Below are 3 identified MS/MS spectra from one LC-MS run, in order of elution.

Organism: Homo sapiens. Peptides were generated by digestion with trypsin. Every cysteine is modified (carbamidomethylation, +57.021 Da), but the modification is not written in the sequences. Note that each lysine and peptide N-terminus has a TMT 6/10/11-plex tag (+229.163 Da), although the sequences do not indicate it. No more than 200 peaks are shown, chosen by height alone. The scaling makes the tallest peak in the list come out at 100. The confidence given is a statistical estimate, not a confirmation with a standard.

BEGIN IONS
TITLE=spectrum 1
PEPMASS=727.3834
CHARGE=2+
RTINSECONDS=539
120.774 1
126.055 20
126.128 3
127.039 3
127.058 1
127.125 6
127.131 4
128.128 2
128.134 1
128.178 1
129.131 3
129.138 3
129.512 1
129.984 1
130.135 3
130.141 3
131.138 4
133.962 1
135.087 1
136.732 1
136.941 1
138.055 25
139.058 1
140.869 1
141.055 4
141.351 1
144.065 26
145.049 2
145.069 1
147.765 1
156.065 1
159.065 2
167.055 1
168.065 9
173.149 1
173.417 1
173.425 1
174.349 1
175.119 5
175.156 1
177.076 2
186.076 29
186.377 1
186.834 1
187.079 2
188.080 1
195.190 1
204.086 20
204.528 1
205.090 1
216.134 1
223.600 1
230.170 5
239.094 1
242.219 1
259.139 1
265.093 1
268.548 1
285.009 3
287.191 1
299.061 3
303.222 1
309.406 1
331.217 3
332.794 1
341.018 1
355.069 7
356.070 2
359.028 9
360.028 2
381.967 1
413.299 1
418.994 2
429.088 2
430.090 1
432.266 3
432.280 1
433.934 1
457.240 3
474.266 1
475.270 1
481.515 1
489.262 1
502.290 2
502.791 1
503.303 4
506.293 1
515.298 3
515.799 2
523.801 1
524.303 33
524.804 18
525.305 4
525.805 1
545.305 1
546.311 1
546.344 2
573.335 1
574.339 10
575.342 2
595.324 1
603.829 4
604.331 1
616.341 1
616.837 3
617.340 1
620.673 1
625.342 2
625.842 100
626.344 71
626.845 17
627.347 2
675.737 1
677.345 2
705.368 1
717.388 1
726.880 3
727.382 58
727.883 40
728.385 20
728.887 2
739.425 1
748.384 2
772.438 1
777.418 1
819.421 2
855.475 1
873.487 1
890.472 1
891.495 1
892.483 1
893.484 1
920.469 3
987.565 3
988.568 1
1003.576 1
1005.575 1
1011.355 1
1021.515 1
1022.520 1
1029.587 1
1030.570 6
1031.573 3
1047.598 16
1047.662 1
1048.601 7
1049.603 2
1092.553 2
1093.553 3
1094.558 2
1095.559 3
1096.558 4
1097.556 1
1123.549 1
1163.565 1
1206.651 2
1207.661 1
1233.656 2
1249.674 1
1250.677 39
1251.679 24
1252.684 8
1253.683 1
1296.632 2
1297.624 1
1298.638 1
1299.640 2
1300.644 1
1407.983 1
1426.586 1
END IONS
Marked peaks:
175.119 → y1 +R
331.217 → b1 +T
432.266 → b2 +T
503.303 → b3 +A
574.339 → b4 +A
457.240 → y4-NH3
546.344 → a4
138.055 → ox HexNAc fragment
144.065 → ox HexNAc fragment
168.065 → ox HexNAc-2H2O
186.076 → ox HexNAc-H2O
204.086 → ox HexNAc
524.303 → Y0^2
625.842 → Y1^2
1047.598 → Y0
1250.677 → Y1
727.382 → parent^2
230.170 → whole tag
126.128 → reporter ion
127.125 → reporter ion
127.131 → reporter ion
128.128 → reporter ion
128.134 → reporter ion
129.131 → reporter ion
129.138 → reporter ion
130.135 → reporter ion
130.141 → reporter ion
131.138 → reporter ion
139.058 → ox HexNAc fragment M+1
145.069 → ox HexNAc fragment M+1
187.079 → ox HexNAc-H2O M+1
205.090 → ox HexNAc M+1
524.804 → Y0^2 M+1
525.305 → Y0^2 M+2
525.805 → Y0^2 M+3
575.342 → b4 M+1
626.344 → Y1^2 M+1
626.845 → Y1^2 M+2
627.347 → Y1^2 M+3
727.883 → parent^2 M+1
728.385 → parent^2 M+2
728.887 → parent^2 M+3
1048.601 → Y0 M+1
1049.603 → Y0 M+2
1251.679 → Y1 M+1
1252.684 → Y1 M+2
1253.683 → Y1 M+3
Leading candidate: TTAAPTTR, carrying O-linked sugar of composition HexNAc2 (+406.159 Da) at an undetermined site
Reliability: probable, 90%

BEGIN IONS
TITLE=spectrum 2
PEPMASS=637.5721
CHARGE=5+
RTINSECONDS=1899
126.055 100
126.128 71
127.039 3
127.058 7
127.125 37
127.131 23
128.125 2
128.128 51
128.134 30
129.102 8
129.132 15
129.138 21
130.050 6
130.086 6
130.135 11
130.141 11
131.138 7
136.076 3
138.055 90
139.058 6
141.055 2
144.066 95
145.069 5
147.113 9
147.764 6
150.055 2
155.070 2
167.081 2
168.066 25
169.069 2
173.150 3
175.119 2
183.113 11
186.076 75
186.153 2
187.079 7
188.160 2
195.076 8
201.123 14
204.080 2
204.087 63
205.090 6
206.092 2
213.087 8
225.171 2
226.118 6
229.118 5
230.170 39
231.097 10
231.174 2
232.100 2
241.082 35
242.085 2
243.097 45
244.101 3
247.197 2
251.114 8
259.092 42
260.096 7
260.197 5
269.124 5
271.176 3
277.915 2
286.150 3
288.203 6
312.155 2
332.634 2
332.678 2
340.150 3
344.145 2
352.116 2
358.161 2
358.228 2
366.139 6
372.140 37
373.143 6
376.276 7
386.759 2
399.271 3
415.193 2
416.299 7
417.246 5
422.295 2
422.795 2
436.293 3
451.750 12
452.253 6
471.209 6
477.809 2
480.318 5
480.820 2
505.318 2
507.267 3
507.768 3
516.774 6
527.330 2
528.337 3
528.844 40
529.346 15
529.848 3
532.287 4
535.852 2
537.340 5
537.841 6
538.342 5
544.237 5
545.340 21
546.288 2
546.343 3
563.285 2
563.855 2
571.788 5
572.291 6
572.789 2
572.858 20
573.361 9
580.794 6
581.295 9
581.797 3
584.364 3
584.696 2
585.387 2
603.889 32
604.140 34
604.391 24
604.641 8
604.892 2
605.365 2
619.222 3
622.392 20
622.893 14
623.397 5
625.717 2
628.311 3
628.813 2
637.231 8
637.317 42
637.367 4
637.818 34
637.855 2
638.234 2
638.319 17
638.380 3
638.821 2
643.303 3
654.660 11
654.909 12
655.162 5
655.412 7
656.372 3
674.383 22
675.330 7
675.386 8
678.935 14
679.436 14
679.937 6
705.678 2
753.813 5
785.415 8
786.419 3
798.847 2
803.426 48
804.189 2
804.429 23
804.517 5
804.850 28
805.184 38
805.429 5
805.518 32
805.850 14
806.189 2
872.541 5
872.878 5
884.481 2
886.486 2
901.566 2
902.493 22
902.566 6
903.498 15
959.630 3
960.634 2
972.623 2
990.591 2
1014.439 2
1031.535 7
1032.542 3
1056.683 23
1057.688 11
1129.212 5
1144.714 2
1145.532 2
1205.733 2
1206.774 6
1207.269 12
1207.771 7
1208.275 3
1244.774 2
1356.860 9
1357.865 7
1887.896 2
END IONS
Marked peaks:
376.276 → y1 +K
505.318 → y2 +E
959.630 → y4 +PK
480.318 → y4^2
1056.683 → y5 +P
528.844 → y5^2
358.228 → b1 +Q
436.293 → b4^2 +KGV
537.340 → b6^2 +TT
572.858 → b7^2 +A
622.392 → b8^2 +V
1356.860 → b9 +I
678.935 → b9^2
528.337 → b6-H2O^2
138.055 → ox HexNAc fragment
144.066 → ox HexNAc fragment
168.066 → ox HexNAc-2H2O
186.076 → ox HexNAc-H2O
204.087 → ox HexNAc
366.139 → ox HexHexNAc
603.889 → Y0^4
654.660 → Y1^4
804.850 → Y0^3
872.541 → Y1^3
1206.774 → Y0^2
183.113 → int. VT-H2O
201.123 → int. VT
584.364 → int. PKE
230.170 → whole tag
126.128 → reporter ion
127.125 → reporter ion
127.131 → reporter ion
128.125 → reporter ion
128.128 → reporter ion
128.134 → reporter ion
129.132 → reporter ion
129.138 → reporter ion
130.135 → reporter ion
130.141 → reporter ion
131.138 → reporter ion
139.058 → ox HexNAc fragment M+1
145.069 → ox HexNAc fragment M+1
169.069 → ox HexNAc-2H2O M+1
187.079 → ox HexNAc-H2O M+1
205.090 → ox HexNAc M+1
206.092 → ox HexNAc M+2
231.174 → whole tag M+1
480.820 → y4^2 M+1
529.346 → y5^2 M+1
529.848 → y5^2 M+2
537.841 → b6^2 M+1
538.342 → b6^2 M+2
573.361 → b7^2 M+1
604.140 → Y0^4 M+1
604.391 → Y0^4 M+2
604.641 → Y0^4 M+3
622.893 → b8^2 M+1
623.397 → b8^2 M+2
654.909 → Y1^4 M+1
655.162 → Y1^4 M+2
655.412 → Y1^4 M+3
679.436 → b9^2 M+1
679.937 → b9^2 M+2
805.184 → Y0^3 M+1
805.518 → Y0^3 M+2
805.850 → Y0^3 M+3
872.878 → Y1^3 M+1
960.634 → y4 M+1
1057.688 → y5 M+1
1207.269 → Y0^2 M+1
1207.771 → Y0^2 M+2
1208.275 → Y0^2 M+3
1357.865 → b9 M+1
Leading candidate: QKGVTTAVIPPKEK, carrying O-linked sugar of composition HexNAc3Hex1 (+771.291 Da) at an undetermined site
Reliability: probable, 90%

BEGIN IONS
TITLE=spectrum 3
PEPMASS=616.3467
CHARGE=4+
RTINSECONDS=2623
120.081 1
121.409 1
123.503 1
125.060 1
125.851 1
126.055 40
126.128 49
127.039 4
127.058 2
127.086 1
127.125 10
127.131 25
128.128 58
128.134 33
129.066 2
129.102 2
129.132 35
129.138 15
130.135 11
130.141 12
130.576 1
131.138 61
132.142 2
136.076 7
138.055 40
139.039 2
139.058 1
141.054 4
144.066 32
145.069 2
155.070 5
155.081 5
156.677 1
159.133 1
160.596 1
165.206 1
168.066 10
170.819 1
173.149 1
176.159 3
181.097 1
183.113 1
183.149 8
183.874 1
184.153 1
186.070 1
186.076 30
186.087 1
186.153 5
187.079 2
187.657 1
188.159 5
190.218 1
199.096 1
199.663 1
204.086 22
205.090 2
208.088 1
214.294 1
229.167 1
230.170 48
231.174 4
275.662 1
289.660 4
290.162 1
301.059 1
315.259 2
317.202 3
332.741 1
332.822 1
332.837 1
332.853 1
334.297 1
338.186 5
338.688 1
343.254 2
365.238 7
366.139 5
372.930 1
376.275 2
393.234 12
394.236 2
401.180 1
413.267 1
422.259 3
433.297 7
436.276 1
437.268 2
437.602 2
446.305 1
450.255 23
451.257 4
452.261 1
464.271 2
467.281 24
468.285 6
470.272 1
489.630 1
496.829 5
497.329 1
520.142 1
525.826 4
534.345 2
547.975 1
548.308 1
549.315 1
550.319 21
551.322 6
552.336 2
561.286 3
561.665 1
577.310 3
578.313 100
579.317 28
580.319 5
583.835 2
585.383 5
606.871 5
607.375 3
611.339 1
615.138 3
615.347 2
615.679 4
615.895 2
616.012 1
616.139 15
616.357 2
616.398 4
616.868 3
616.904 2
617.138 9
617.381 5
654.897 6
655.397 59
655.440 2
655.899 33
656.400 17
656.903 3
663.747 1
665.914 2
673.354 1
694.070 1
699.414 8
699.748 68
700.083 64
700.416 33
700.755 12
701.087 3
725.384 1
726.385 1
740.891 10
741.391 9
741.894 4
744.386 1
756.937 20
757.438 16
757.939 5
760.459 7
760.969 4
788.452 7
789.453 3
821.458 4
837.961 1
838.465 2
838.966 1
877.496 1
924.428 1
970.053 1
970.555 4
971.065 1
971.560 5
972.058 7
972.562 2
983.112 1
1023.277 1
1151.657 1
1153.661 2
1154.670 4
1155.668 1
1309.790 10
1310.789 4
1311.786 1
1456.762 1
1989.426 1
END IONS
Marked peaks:
376.275 → y1 +K
433.297 → y2 +G
446.305 → y4^2 +TK
496.829 → y5^2 +T
606.871 → y7^2 +GY
1309.790 → y8 +P
655.397 → y8^2
437.268 → y8^3
760.459 → y10^2 +PL
393.234 → b1 +Y
450.255 → b2 +G
578.313 → b3 +Q
788.452 → b5 +PL
561.286 → b3-NH3
365.238 → a1
422.259 → a2
550.319 → a3
138.055 → ox HexNAc fragment
144.066 → ox HexNAc fragment
168.066 → ox HexNAc-2H2O
186.076 → ox HexNAc-H2O
204.086 → ox HexNAc
366.139 → ox HexHexNAc
699.748 → Y0^3
821.458 → parent^3
127.086 → int. PG-CO
155.081 → int. PG
186.087 → int. GQ
617.381 → int. TTKG
877.496 → int. PGYTTK
136.076 → imm Y
230.170 → whole tag
126.128 → reporter ion
127.125 → reporter ion
127.131 → reporter ion
128.128 → reporter ion
128.134 → reporter ion
129.132 → reporter ion
129.138 → reporter ion
130.135 → reporter ion
130.141 → reporter ion
131.138 → reporter ion
132.142 → reporter ion M+1
139.058 → ox HexNAc fragment M+1
145.069 → ox HexNAc fragment M+1
187.079 → ox HexNAc-H2O M+1
205.090 → ox HexNAc M+1
231.174 → whole tag M+1
394.236 → b1 M+1
437.602 → y8^3 M+1
451.257 → b2 M+1
452.261 → b2 M+2
497.329 → y5^2 M+1
551.322 → a3 M+1
579.317 → b3 M+1
580.319 → b3 M+2
607.375 → y7^2 M+1
655.899 → y8^2 M+1
656.400 → y8^2 M+2
656.903 → y8^2 M+3
700.083 → Y0^3 M+1
700.416 → Y0^3 M+2
700.755 → Y0^3 M+3
789.453 → b5 M+1
1310.789 → y8 M+1
1311.786 → y8 M+2
Leading candidate: YGQPLPGYTTKGK plus O-linked sugar of composition HexNAc1Hex1 (+365.132 Da), site not determined
Reliability: probable, 90%